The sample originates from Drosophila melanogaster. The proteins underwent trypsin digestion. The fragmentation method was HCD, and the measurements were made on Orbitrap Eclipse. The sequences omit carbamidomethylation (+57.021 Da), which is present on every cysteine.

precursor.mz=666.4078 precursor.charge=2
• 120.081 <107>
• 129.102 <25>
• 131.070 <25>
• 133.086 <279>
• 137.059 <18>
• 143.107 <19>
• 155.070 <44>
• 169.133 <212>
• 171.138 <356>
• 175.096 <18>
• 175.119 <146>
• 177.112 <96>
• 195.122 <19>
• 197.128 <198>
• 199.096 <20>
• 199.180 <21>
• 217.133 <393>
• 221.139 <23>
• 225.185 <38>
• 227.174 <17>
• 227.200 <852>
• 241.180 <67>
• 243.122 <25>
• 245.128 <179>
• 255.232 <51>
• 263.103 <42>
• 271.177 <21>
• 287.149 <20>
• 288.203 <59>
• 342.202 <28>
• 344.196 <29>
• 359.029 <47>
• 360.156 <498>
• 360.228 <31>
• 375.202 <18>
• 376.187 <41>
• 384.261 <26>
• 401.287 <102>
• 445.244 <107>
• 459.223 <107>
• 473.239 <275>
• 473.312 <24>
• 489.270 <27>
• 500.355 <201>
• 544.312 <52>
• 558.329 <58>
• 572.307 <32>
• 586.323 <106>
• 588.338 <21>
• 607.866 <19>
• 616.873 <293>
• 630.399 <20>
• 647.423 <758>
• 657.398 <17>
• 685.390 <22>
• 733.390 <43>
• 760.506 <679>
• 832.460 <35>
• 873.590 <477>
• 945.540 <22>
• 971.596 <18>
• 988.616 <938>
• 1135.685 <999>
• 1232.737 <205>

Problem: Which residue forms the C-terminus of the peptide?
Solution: Arginine (R)

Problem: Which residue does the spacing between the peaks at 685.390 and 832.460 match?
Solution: Delta = 147.070; match: phenylalanine (F) (residue mass 147.068).

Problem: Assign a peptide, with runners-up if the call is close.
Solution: VPFDLLFVLLR [0.99]

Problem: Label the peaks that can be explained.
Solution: immonium F (120.08), a(2)+ (169.13), y(1)+ (175.12), b(2)+ (197.13), LL-CO internal (199.18), PF-CO internal (217.13), LL internal (227.17), PF internal (245.13), FD internal (263.10), y(2)-NH3+ (271.18), y(2)+ (288.20), DLL internal (342.20), b(3)+ (344.20), PFD internal (360.16), LFV internal (360.23), FDL internal (376.19), y(3)-NH3+ (384.26), y(3)+ (401.29), b(4)+ (459.22), PFDL internal (473.24), LLFV internal (473.31), FDLL internal (489.27), y(4)+ (500.36), a(5)+ (544.31), b(5)+ (572.31), PFDLL internal (586.32), y(10)-H2O++ (607.87), y(10)++ (616.87), y(5)-NH3+ (630.40), y(5)+ (647.42), parent-H2O++ (657.40), b(6)+ (685.39), PFDLLF internal (733.39), y(6)+ (760.51), b(7)+ (832.46), y(7)+ (873.59), y(8)-NH3+ (971.60), y(8)+ (988.62), y(9)+ (1135.69), y(10)+ (1232.74)

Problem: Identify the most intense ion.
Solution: m/z 1135.685 is due to y(9)+, that is, the last 9 residues (FDLLFVLLR), charge 1+.

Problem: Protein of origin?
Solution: DNA polymerase delta catalytic subunit (PolD1, P54358), residues 439 to 449.

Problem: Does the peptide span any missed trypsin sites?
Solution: There are none.

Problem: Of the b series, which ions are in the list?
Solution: b2, b3, b4, b5, b6 and b7.